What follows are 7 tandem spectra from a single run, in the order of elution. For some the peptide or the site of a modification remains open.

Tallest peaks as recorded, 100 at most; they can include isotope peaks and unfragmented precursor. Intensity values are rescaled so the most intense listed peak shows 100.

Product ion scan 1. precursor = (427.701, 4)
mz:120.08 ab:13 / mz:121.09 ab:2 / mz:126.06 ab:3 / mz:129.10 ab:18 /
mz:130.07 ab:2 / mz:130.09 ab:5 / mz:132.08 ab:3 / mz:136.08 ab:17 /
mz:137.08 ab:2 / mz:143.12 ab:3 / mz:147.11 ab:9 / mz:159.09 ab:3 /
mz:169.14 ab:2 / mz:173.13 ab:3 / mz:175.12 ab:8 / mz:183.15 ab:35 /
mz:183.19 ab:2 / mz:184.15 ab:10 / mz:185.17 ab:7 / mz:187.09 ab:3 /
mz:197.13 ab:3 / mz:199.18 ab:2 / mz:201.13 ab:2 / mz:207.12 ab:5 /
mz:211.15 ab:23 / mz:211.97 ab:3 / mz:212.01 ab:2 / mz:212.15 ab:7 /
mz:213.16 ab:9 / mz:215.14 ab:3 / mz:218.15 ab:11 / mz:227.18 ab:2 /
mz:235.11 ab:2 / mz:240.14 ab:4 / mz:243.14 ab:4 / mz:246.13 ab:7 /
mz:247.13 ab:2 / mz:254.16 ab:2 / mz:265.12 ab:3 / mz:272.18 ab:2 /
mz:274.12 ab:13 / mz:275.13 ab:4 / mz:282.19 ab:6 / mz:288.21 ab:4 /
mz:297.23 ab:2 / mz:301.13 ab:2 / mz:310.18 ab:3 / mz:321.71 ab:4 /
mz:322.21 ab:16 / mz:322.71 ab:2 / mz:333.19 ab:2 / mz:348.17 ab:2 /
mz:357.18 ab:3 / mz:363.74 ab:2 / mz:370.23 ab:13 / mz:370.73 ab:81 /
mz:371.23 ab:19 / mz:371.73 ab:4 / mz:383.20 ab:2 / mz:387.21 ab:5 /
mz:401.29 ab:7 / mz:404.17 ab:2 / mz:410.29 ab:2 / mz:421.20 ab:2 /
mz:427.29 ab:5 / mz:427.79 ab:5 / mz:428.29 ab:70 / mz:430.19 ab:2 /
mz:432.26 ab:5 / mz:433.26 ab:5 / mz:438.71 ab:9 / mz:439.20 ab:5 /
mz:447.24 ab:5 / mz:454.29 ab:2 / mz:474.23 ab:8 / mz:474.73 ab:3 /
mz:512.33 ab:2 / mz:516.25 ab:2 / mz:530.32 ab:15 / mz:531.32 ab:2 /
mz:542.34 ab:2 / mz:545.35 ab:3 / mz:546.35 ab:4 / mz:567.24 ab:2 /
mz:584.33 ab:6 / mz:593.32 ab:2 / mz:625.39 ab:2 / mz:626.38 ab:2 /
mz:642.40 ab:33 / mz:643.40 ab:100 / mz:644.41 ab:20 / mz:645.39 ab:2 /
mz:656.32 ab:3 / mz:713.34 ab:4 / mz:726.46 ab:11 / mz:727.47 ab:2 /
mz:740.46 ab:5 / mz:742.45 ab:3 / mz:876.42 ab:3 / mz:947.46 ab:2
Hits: {"SWLENMAYEHHYK": "probable, 90%"}
Bond coverage: 8 of 12
Order taken from the database: S1-W2, N5-M6, E9-H10, H11-Y12
Explained peaks: y1-18 (129.10), y1-17 (130.09), immonium Y (136.08), immonium Y iso1 (137.08), y1 (147.11), immonium W (159.09), a2 (246.13), a2 iso1 (247.13), b2 (274.12), b2 iso1 (275.13), y5-18^2+ (348.17), b3 (387.21), y6-17^2+ (430.19), y6^2+ (438.71), y3 (447.24), y7^2+ (474.23), y7^2+ iso1 (474.73), b4 (516.25), y5 (713.34)

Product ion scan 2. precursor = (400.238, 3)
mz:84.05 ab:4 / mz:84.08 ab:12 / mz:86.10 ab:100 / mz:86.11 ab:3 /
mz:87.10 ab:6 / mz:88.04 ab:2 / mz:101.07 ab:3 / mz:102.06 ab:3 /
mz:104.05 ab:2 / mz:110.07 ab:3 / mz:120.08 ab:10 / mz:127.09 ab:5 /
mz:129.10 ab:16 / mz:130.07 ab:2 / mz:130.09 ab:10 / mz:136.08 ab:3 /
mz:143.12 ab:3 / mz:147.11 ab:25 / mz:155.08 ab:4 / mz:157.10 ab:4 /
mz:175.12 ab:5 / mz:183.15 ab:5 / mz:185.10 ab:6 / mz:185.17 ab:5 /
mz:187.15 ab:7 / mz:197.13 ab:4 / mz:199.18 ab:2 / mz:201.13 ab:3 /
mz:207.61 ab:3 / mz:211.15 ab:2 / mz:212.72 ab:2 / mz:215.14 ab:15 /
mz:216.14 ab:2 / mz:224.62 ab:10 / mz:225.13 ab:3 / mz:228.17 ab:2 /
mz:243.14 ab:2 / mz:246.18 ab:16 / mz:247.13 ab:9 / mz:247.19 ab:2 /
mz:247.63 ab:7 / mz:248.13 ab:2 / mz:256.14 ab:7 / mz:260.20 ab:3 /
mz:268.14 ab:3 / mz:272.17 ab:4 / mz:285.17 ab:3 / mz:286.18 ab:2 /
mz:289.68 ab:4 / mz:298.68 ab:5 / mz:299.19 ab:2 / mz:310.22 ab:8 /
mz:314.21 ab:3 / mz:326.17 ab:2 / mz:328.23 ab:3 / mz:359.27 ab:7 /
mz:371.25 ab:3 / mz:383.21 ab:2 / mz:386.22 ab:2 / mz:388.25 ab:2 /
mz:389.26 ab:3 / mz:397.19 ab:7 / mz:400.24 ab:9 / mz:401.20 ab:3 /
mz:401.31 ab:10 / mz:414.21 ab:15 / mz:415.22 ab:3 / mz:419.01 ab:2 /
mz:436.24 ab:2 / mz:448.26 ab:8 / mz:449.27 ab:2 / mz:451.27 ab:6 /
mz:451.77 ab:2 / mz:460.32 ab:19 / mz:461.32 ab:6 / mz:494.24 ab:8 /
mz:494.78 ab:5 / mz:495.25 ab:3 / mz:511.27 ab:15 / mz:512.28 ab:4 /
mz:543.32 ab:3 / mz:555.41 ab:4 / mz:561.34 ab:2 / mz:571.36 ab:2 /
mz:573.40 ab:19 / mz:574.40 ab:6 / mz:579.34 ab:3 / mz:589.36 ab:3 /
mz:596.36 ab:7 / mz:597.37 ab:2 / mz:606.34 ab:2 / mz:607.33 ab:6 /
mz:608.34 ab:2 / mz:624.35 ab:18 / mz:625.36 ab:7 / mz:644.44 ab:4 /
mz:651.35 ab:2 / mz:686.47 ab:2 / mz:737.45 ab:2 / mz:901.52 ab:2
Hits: {"LPSPDKLPGFK": "probable, 90%"}
Bond coverage: 6 of 10
From protein: Ubiquitin-like modifier-activating enzyme 1 (UBA1, P22314)
Taxon: Homo sapiens
Order taken from the database: P4-K6, P8-F10
Explained peaks: immonium K-17 (84.08), immonium L/I (86.10), immonium L/I iso1 (87.10), immonium D (88.04), immonium F (120.08), y1-18 (129.10), y1-17 (130.09), y1 (147.11), a2 (183.15), b2 (211.15), precursor^3+ (400.24), y4 (448.26), y4 iso1 (449.27), y8^2+ (451.27), y8^2+ iso1 (451.77), y9^2+ (494.78), y10^2+ (543.32), y5 (561.34), internal-PDKLPG (608.34), y8 (901.52)

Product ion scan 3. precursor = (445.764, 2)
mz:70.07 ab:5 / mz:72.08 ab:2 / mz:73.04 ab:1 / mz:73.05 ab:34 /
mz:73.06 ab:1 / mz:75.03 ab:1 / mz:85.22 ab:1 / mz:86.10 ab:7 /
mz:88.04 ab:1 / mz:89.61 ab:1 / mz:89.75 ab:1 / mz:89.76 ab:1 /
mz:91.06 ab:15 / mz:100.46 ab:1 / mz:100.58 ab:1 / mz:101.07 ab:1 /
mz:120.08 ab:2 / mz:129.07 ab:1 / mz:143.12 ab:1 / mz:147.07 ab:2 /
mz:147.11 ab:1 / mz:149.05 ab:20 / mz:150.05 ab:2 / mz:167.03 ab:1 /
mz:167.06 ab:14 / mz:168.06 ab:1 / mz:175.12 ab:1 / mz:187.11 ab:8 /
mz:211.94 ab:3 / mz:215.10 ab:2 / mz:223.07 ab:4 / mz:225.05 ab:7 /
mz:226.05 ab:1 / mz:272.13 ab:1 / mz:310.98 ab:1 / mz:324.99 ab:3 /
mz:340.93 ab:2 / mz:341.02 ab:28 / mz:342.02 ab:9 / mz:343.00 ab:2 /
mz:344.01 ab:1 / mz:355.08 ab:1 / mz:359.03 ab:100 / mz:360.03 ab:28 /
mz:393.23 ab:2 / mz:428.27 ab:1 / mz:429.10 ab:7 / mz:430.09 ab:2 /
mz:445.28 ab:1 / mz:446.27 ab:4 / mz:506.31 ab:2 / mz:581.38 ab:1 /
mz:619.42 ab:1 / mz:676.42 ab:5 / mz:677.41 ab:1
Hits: {"DVGLLFAR": "favoured, 75%"}
Explained peaks: immonium V (72.08), immonium L/I (86.10), a1 (88.04), immonium F (120.08), y1 (175.12), a2 (187.11), b2 (215.10), b3 (272.13), y3 (393.23), y4 (506.31), y6 (676.42)

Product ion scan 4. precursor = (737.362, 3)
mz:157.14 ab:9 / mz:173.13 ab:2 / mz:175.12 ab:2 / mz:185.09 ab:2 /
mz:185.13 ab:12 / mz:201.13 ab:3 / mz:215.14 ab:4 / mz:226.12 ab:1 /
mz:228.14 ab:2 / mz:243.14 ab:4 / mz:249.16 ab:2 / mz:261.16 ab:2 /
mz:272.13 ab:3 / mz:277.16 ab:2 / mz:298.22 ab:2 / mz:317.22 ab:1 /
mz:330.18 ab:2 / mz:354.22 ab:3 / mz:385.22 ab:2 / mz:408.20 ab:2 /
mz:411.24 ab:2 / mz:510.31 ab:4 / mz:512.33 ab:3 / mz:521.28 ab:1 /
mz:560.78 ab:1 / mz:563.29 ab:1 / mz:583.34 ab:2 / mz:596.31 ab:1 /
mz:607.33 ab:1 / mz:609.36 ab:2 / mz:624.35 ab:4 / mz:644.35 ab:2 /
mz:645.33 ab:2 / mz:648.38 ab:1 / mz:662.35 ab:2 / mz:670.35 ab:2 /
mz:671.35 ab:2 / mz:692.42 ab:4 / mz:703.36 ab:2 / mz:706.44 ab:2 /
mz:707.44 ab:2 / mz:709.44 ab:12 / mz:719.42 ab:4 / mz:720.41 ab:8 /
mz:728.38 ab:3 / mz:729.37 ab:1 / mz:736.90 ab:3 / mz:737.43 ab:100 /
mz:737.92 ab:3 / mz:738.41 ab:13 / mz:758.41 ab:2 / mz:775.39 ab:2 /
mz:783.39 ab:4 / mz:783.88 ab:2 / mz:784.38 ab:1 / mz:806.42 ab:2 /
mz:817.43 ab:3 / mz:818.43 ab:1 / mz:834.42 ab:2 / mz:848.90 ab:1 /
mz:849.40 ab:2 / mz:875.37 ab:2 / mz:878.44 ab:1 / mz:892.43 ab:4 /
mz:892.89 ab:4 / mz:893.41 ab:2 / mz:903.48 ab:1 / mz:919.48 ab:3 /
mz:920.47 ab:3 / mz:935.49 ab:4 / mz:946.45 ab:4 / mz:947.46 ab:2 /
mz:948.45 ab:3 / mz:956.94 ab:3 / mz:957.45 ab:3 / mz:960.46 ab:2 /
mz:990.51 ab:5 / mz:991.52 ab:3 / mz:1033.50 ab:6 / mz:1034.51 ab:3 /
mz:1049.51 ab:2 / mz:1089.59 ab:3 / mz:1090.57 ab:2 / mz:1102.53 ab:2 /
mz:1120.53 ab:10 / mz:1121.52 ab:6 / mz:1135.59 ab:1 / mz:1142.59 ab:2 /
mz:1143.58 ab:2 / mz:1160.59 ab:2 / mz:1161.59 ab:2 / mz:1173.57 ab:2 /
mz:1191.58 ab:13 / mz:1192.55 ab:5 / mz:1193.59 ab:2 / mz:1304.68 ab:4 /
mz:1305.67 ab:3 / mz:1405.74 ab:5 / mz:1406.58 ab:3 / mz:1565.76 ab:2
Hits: {"LALESMC[+57.0215]TLASSEFSHEAVK": "secure, 99%"}
Bond coverage: 13 of 19
Order taken from the database: L1-A2, E4-S5, S15-E17, A18-K20
Explained peaks: a2 (157.14), b2 (185.13), b3 (298.22), y3 (317.22), y10^2+ (560.78), b6 (645.33), y6 (670.35), y13^2+ (703.36), y14^2+ (783.39), y7 (817.43), y15^2+ (848.90), y15^2+ iso1 (849.40), y8 (946.45), y17^2+ (956.94), y17^2+ iso1 (957.45), y9 (1033.50), y9 iso1 (1034.51), y10-18 (1102.53), y10 (1120.53), y11-18 (1173.57), y11 (1191.58), y12 (1304.68), y13 (1405.74), y14 (1565.76)

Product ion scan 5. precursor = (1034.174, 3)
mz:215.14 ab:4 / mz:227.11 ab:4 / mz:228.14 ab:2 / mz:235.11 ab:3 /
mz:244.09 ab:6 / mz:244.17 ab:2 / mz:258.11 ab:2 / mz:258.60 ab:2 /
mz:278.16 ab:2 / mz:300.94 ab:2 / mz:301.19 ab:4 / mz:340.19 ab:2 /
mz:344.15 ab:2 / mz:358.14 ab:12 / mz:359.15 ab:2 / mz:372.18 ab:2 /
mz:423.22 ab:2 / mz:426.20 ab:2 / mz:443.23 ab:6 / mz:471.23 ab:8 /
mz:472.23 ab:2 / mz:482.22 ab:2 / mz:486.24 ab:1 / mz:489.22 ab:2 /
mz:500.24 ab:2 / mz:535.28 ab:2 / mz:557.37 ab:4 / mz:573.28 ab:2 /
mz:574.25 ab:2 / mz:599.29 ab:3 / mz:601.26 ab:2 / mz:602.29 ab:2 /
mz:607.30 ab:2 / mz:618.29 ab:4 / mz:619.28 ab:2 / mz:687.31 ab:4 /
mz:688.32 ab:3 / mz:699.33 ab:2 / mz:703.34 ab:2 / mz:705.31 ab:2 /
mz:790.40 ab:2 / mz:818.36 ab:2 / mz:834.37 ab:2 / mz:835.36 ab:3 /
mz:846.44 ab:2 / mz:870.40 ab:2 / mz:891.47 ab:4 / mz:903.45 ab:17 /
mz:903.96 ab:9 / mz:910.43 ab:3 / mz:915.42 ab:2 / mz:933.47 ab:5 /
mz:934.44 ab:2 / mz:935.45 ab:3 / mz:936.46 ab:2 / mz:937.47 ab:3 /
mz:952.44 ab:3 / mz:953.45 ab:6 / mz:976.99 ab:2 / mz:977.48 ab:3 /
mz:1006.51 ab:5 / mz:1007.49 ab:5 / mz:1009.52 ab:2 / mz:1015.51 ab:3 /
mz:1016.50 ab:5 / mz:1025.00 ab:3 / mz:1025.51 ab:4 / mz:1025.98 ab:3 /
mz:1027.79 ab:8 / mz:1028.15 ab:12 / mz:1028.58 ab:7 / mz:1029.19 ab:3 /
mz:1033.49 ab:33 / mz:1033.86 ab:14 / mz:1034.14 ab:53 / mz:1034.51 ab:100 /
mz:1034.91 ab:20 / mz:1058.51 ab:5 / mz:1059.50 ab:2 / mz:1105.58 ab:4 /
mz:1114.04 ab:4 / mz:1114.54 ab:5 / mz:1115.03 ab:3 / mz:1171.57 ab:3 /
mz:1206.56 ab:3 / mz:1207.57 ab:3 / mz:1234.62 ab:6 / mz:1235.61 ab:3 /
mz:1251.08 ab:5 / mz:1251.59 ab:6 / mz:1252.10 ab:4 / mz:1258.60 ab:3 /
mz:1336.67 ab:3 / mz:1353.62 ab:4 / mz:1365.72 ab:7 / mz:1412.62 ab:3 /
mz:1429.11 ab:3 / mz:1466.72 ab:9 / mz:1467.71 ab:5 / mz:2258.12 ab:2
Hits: {"GNEM[+15.9949]SEVLRDFPELTMEVDGKVESIMK at M+1": "uncertain, 50%"}
Explained peaks: y2 (278.16), b10^2+ (574.25), y5 (607.30), b12-18^2+ (687.31), y14^2+ (790.40), y16^2+ (903.45), y16^2+ iso1 (903.96), y17^2+ (976.99), y9 (1006.51), y18-18^2+ (1025.51), y18-17^2+ (1025.98), precursor-17^3+ (1028.15), y10 (1105.58), y11 (1234.62), y13 (1466.72)

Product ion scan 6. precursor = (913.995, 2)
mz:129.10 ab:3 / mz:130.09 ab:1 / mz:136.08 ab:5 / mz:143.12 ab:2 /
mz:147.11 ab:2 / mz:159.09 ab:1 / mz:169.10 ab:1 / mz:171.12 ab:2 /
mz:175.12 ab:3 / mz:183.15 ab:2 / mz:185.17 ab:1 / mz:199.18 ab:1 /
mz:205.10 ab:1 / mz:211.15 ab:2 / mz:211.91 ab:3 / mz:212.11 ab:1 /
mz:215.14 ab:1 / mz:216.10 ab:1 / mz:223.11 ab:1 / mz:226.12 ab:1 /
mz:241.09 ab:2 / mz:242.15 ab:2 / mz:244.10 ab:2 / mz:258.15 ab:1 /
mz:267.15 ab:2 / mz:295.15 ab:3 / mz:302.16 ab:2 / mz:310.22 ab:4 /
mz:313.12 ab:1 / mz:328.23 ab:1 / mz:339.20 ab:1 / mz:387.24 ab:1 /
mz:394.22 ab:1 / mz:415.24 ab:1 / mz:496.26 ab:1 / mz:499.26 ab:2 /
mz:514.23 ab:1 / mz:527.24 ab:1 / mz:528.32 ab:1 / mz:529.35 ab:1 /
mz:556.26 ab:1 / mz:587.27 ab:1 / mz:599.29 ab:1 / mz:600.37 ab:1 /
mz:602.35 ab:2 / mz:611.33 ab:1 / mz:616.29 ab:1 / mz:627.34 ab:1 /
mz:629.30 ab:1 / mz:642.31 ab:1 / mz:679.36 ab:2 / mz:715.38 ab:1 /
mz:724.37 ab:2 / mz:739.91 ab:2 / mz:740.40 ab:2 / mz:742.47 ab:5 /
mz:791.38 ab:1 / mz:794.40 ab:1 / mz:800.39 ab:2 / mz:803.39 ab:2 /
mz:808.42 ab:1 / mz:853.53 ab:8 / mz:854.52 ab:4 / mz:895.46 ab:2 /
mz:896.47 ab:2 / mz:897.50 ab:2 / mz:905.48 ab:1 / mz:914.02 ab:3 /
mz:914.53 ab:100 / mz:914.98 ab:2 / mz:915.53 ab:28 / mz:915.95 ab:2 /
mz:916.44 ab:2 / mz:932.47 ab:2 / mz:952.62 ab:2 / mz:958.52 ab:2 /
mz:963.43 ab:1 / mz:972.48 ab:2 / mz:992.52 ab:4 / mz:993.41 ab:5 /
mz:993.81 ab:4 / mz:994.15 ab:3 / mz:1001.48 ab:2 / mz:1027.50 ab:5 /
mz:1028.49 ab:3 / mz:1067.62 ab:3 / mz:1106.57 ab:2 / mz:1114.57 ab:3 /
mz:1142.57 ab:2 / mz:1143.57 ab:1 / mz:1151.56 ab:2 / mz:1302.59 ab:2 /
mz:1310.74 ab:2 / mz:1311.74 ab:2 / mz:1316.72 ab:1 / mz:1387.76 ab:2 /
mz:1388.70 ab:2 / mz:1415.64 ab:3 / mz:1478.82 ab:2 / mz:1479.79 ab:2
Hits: {"GFGSPAGWDVPVGALIQR": "probable, 85%"}
Bond coverage: 9 of 17
From protein: Melanotransferrin (MELTF, P08582)
Taxon: Homo sapiens
Order taken from the database: G1-F2, G3-S4, P5-A6, G7-W8, P11-G13, L15-Q17
Explained peaks: immonium W (159.09), y1 (175.12), b2 (205.10), y4 (529.35), b7-18 (556.26), y5 (600.37), y14^2+ (739.91), y8 (853.53), precursor-17^2+ (905.48), y9 (952.62), y10 (1067.62), y12 (1310.74), y12 iso1 (1311.74), y14 (1478.82)

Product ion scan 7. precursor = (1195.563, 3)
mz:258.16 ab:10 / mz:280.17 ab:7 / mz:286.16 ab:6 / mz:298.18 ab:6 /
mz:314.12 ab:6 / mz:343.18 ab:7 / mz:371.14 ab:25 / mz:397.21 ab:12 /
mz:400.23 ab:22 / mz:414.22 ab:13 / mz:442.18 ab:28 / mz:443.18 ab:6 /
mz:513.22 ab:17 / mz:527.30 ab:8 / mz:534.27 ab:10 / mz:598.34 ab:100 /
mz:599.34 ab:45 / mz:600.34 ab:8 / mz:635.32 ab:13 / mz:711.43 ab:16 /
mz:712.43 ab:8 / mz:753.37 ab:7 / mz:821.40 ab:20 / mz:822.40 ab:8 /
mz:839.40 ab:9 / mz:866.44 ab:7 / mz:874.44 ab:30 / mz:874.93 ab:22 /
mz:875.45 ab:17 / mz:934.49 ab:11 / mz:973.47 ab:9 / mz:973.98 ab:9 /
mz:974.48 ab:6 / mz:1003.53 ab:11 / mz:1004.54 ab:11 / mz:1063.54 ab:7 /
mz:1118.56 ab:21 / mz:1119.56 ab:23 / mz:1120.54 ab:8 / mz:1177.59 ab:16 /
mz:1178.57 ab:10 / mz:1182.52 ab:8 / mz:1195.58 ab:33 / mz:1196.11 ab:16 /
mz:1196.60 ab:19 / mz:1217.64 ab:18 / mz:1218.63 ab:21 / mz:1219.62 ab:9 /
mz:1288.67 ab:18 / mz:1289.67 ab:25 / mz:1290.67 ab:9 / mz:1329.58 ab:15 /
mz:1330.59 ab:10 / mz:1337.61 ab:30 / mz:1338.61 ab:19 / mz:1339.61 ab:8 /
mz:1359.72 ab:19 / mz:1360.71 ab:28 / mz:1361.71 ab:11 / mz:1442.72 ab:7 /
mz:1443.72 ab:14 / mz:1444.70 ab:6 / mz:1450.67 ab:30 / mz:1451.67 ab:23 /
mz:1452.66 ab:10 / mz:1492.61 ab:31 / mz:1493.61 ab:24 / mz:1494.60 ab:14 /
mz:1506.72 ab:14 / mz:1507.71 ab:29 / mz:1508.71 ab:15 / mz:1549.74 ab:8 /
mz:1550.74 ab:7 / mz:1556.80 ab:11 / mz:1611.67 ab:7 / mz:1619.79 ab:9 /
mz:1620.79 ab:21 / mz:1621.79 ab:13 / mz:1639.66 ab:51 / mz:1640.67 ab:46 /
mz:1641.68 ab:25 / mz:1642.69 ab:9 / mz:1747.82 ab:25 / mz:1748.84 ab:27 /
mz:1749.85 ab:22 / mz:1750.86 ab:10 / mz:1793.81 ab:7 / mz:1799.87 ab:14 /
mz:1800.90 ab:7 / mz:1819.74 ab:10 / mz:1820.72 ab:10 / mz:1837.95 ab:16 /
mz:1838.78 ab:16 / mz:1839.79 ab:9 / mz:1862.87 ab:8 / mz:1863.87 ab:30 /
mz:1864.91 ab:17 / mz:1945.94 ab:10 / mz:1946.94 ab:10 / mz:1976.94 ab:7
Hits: {"C[+39.9949]AVGAAC[+57.0215]QPFHFYFPTPTVLC[+57.0215]NEIWTHSYK": "favoured, 70%"}
Explained peaks: internal-PTV-18 (280.17), internal-PTV (298.18), b3 (314.12), b4 (371.14), y3 (397.21), b5 (442.18), b5 iso1 (443.18), b6 (513.22), y4 (534.27), y5 (635.32), y6 (821.40), y6 iso1 (822.40), internal-PFHFYF (839.40), y14^2+ (874.44), y7 (934.49), y16^2+ (973.47), y16^2+ iso1 (973.98), y16^2+ iso2 (974.48), y8 (1063.54), y18-18^2+ (1119.56), y9 (1177.59), b12 (1329.58), b12 iso1 (1330.59), y10 (1337.61), y10 iso1 (1338.61), y10 iso2 (1339.61), y11 (1450.67), y11 iso1 (1451.67), y11 iso2 (1452.66), b13 (1492.61), b13 iso1 (1493.61), b13 iso2 (1494.60), y12 (1549.74), y12 iso1 (1550.74), b14 (1639.66), b14 iso1 (1640.67), b14 iso2 (1641.68), b14 iso3 (1642.69), y14 (1747.82), b16-18 (1819.74), y16 (1945.94), y16 iso1 (1946.94)

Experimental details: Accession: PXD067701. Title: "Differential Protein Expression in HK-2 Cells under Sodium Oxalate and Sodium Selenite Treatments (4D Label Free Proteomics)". In terms of species, the sample is from Homo sapiens. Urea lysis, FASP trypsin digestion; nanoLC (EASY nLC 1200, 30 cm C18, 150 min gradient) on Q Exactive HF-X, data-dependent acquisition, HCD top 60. Sample conditions: strain: HK-2; material: cells. Peptides were produced with trypsin as the protease. The spectra were recorded with HCD fragmentation.